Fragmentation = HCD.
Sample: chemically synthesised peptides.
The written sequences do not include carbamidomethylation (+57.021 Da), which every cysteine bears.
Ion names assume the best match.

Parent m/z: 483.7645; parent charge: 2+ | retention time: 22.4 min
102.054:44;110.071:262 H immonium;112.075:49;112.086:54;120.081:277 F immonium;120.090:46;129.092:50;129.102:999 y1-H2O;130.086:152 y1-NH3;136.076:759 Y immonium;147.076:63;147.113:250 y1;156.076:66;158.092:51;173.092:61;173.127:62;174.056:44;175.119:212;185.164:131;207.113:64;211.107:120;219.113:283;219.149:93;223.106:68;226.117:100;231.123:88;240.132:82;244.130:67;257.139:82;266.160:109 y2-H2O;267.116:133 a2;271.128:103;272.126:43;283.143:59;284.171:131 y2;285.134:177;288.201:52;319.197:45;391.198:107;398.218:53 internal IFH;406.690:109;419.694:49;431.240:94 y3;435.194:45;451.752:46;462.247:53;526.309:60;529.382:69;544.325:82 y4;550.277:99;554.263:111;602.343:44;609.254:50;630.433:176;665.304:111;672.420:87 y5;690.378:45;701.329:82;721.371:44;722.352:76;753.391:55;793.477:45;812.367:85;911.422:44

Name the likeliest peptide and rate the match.
YMKIFHK
Est. probability: 99%
Runners-up: n/a

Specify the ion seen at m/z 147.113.
m/z: 147.113 | Ion: y1 | Description: the last residue (K), charge 1+

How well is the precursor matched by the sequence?
The m/z calculates to 483.7651, so the error is -1.3 ppm.